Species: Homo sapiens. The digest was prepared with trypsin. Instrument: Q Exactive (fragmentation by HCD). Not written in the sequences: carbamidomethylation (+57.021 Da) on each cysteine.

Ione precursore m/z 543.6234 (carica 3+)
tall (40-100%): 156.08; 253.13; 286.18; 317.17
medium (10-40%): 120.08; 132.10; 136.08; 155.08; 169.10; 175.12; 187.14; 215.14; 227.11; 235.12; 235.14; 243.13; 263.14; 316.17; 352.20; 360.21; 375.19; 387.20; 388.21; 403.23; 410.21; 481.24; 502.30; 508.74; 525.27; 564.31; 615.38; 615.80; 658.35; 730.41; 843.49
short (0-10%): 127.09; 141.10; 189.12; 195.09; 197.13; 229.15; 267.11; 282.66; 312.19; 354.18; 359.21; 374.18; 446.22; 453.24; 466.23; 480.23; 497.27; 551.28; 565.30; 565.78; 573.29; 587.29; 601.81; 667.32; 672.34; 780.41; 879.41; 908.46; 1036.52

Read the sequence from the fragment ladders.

Charge 3+ and m/z 543.6234 put the neutral mass of the precursor at 1627.848 Da.

y fragments, read from the C-terminus, starting with one water and one proton (19.018):
y1 132.10: +113.08 = L/I
y2 189.12: +57.02 = G
y3 286.18: +97.06 = P
The gap from the last y ion to the whole peptide (MH+) is 1342.68, which corresponds to a gap that this step does not resolve

b-ion ladder, read starting at the N-terminus, from a single proton (1.007):
b2 215.14: +214.13 = a gap that fits L/I + T (order open)
b3 352.20: +137.06 = H
b4 481.24: +129.04 = E
b5 667.32: +186.08 = W
b6 780.41: +113.09 = L/I
b7 908.46: +128.05 = Q
b8 1036.52: +128.06 = Q

b 1036.52 plus y 286.18 differs from the neutral mass plus two protons by 307.16 = a gap that this step does not resolve

Partial sequence: [214.13 Da]HEWLQQ[307.16 Da]PGL. L = Leu or Ile.

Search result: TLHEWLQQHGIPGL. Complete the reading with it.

TL accounts for the 214.13 gap (calc. 214.132).
HGI accounts for the 307.16 gap (calc. 307.164).
The whole peptide comes to 1627.847 Da, against 1627.848 measured.

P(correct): 0.99
Peak assignments:
mz,ion
132.10,y1
187.14,a2
189.12,y2
197.13,b2-H2O
215.14,b2
286.18,y3
352.20,b3
446.22,b7-NH3(2+)
481.24,b4
587.29,b9(2+)
615.80,b10(2+)
667.32,b5
672.34,b11(2+)
780.41,b6
908.46,b7
1036.52,b8